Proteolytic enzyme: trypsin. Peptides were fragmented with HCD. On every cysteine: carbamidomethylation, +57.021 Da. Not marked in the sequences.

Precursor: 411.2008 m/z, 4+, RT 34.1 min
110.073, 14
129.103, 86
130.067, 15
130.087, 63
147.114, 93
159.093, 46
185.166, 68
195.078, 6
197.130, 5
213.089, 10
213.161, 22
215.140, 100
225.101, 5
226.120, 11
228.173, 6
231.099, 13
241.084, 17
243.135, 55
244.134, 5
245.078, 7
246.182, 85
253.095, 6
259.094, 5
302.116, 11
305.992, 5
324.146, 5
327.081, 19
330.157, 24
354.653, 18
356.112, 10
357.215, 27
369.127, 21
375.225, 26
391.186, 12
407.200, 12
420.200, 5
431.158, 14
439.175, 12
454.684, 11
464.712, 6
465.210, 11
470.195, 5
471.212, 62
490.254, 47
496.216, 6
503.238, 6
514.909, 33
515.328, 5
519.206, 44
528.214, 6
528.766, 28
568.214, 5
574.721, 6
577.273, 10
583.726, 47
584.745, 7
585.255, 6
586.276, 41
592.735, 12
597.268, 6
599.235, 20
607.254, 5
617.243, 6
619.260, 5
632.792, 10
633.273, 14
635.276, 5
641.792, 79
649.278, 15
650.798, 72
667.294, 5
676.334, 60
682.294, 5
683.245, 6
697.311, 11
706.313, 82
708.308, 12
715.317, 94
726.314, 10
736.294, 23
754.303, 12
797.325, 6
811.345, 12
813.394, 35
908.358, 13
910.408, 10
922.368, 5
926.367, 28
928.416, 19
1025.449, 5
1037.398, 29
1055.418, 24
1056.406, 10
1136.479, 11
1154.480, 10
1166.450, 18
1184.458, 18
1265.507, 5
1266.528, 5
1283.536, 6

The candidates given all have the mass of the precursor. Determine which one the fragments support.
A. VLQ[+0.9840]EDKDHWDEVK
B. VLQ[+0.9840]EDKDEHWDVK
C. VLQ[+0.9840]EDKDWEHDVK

Option: A; peptide: VLQ[+0.9840]EDKDHWDEVK. Tally of matched b and y ions: 16 for A, 13 for B and 13 for C.

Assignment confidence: high
Peaks accounted for: 215.140 int LQ[+0.9840]-28, 715.317 y11(2+), 147.114 y1, 129.103 y1-18, 246.182 y2, 706.313 y11-18(2+), 641.792 y10-18(2+), 650.798 y10(2+), 185.166 a2, 130.087 y1-17, 676.334 y5, 243.135 int LQ[+0.9840], 490.254 y4, 159.093 imm(W), 586.276 b5, 813.394 y6, 514.909 y12(3+), 528.766 y8(2+), 357.215 y3-18, 375.225 y3, 330.157 y5-17(2+), 213.161 b2, 928.416 y7, 241.084 int Q[+0.9840]E-18, 431.158 int WDE, 110.073 imm(H), 231.099 int Q[+0.9840]E-28, 391.186 y9(3+), 407.200 y6(2+), 439.175 int DHW, 302.116 int WD, 910.408 y7-18, 577.273 y9-18(2+), 245.078 int ED, 496.216 int DKDH, 228.173 y2-18, 253.095 int DH, 464.712 y7(2+), 568.214 int HWDE, 324.146 int HW, 259.094 int Q[+0.9840]E, 225.101 int DH-28